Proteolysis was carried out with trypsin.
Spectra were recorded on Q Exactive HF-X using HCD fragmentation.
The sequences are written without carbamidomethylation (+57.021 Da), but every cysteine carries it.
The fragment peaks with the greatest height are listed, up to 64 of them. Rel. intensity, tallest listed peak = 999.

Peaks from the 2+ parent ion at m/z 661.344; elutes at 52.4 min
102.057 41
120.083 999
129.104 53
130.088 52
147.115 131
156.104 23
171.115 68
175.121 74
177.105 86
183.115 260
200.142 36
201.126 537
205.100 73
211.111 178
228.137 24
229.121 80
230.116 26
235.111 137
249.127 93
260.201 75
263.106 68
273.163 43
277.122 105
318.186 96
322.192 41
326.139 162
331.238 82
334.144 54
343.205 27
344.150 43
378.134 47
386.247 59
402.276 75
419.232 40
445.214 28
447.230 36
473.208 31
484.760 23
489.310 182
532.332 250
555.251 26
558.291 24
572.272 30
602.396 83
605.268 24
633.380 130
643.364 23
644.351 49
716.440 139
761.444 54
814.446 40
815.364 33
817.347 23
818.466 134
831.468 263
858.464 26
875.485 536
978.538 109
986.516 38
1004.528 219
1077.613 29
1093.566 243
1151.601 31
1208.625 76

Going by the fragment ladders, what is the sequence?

Neutral mass 1320.673 Da (precursor m/z 661.344, 2+).

y fragments, read from the C-terminus, starting with one water and one proton (19.018):
y1 147.115: +128.097 = K
y2 260.201: +113.086 = L/I
y3 331.238: +71.037 = A
y4 402.276: +71.038 = A
y5 489.310: +87.034 = S
y6 602.396: +113.086 = L/I
y7 716.440: +114.044 = N
y8 831.468: +115.028 = D
y9 978.538: +147.070 = F
y10 1093.566: +115.028 = D
Between the last y ion and the whole peptide (MH+): 228.11 = maybe D + L/I, or E + V; order not shown

Reading the b ions from the N-terminus, with a proton (1.007) as the start:
b2 229.121: +228.114 = maybe D + L/I, or E + V; order not shown
b3 344.150: +115.029 = D

These steps get as far as <gap 228.114>DFDNLSAALK, leaving the gaps open. L = Leu or Ile.

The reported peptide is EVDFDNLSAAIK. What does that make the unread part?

EV accounts for the 228.114 gap (calc. 228.111).
Peptide mass: 1320.656 Da (calculated).

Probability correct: 0.99
Fragment assignments: 147.12 y1, 260.20 y2, 331.24 y3, 402.28 y4, 489.31 y5, 602.40 y6, 716.44 y7, 831.47 y8, 978.54 y9, 1093.57 y10, 229.12 b2, 344.15 b3, 129.10 y1-H2O, 130.09 y1-NH3, 814.45 y8-NH3, 211.11 b2-H2O, 326.14 b3-H2O, 473.21 b4-H2O, 815.36 b7-H2O, 102.06 a1, 201.13 a2, 200.14 internal-NL-CO, 228.14 internal-NL, 230.12 internal-SAA, 235.11 internal-DF-CO, 263.11 internal-DF, 343.21 internal-LSAA, 378.13 internal-DFD, 120.08 immonium F
Likely interfering peptide: LGFEGGQTPLFR/2 at m/z 661.36, with 171.12 b2, 175.12 y1, 318.19 b3, 322.19 y2, 447.23 b4, 532.33 y4, 633.38 y5, 761.44 y6, 818.47 y7, 875.49 y8, 1004.53 y9, 1151.60 y10, 1208.63 y11